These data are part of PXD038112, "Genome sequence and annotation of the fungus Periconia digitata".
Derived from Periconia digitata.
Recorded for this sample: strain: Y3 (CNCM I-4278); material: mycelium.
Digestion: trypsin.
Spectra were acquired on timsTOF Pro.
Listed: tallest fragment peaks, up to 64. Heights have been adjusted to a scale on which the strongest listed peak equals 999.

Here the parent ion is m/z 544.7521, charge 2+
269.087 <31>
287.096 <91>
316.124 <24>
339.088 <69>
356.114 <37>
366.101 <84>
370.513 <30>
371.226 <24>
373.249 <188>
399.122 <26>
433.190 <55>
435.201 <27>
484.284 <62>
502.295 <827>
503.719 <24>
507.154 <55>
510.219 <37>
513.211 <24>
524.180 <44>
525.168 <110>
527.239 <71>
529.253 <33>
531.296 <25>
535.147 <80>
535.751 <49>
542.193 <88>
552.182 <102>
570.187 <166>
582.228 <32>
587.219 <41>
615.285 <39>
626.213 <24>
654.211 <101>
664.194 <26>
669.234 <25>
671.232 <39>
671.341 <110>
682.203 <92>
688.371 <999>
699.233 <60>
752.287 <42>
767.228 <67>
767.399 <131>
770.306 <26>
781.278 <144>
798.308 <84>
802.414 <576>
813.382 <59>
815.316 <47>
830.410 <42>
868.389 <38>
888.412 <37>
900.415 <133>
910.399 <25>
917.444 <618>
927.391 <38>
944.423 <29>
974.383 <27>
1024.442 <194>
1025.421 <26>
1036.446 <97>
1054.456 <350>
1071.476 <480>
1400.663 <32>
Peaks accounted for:
373.249  y3
502.295  y4
688.371  y5
802.414  y6
917.444  y7
287.096  b3
587.219  b5
815.316  b7
484.284  y4-H2O
671.341  y5-NH3
900.415  y7-NH3
269.087  b3-H2O
570.187  b5-NH3
699.233  b6-NH3
798.308  b7-NH3
535.751  parent-H2O++
316.124  int WE
Match: GNDNWEVVR
Confidence: 0.99
Competing matches: none
Monoisotopic mass: 1087.5047 Da | Intensity explained: 55% | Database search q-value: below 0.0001 | Source protein: Uncharacterized protein (PDIGIT_LOCUS2500, A0A9W4XF69) | Location: 156-164 | Species: Periconia digitata | Measured neutral mass: 1087.490 Da